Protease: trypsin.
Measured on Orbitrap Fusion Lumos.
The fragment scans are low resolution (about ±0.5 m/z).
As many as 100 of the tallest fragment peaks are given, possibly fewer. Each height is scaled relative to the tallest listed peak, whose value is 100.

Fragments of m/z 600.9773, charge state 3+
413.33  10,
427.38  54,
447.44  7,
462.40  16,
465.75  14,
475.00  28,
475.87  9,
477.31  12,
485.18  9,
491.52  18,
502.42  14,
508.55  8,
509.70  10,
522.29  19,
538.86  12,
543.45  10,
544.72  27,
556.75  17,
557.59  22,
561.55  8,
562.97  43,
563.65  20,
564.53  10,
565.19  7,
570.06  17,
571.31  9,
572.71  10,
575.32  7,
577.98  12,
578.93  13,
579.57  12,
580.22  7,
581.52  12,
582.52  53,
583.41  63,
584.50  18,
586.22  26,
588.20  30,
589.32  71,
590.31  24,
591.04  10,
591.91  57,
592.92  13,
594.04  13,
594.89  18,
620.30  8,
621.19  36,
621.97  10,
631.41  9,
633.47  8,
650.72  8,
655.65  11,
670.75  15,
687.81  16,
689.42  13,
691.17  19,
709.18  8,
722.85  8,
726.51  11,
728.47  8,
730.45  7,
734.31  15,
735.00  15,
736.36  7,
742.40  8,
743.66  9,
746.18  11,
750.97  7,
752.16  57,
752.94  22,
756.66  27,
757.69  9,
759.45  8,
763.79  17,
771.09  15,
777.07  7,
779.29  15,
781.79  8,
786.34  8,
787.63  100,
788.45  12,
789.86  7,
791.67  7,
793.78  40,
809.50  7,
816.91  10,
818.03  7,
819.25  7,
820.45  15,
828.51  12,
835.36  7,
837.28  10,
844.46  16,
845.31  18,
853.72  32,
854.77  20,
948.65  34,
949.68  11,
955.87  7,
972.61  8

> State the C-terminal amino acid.
Lysine (K)

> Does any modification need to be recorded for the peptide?
No.

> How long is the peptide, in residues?
It has 16 residues.

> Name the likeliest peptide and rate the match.
1. KLGYQVGSDPFFDTVK: near certain, 99%

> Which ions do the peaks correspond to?
427.38  y7++
462.40  y4 or b4
475.00  b9++
485.18  y8++
588.20  b11-H2O++
670.75  y12++ or b12++
752.16  y13++
756.66  y6
757.69  y6 iso1
837.28  y15++
853.72  y7
854.77  y7 iso1
948.65  b9
949.68  b9 iso1

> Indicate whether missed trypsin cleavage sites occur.
1 found, after K1.